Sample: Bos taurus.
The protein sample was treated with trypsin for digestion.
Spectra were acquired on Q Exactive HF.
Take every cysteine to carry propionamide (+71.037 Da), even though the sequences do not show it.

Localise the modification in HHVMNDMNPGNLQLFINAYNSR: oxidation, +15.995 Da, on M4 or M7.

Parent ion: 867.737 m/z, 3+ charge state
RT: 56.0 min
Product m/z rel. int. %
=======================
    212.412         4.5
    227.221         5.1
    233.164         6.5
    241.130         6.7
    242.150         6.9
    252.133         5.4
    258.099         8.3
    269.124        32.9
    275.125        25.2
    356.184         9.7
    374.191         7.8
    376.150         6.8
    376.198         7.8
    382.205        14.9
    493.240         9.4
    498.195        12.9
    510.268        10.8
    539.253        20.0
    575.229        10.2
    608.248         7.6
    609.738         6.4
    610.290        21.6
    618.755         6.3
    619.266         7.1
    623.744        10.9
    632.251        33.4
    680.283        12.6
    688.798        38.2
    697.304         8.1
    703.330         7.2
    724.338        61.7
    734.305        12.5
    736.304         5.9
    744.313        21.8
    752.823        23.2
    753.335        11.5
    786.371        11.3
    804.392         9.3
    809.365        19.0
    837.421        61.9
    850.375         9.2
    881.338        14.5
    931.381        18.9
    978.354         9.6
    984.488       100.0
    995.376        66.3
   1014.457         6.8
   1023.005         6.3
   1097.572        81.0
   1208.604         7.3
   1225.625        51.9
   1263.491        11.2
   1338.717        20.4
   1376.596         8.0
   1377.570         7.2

The signal assigned to b5 at 619.266 and b6 at 734.305 is compatible with M7 and not with M4. The location is M7: HHVMNDM[+15.9949]NPGNLQLFINAYNSR.

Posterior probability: 90%
Could also be: HHVM[+15.9949]NDMNPGNLQLFINAYNSR (prob. 10%)
Ion assignments (best match):
* 984.49 = y8
* 1097.57 = y9
* 995.38 = b8
* 837.42 = y7
* 724.34 = y6
* 1225.63 = y10
* 688.80 = b12²⁺
* 632.25 = b11²⁺
* 269.12 = int(NPG)
* 275.13 = b2
* 752.82 = b13²⁺
* 744.31 = b13-NH3²⁺
* 610.29 = y5
* 1338.72 = y11
* 539.25 = y4
* 809.37 = b14²⁺
* 931.38 = b8-CH4SO
* 382.21 = int(PGNL)
* 881.34 = b7
* 498.20 = b8²⁺
* 680.28 = b12-NH3²⁺
* 734.31 = b6
* 1263.49 = b11
* 623.74 = b11-NH3²⁺
* 510.27 = int(PGNLQ)
* 575.23 = b10²⁺
* 356.18 = b3-H2O
* 978.35 = b8-NH3
* 1376.60 = b12
* 374.19 = b3
* 376.20 = y3
* 1208.60 = y10-NH3
* 619.27 = b5
* 242.15 = int(LQ)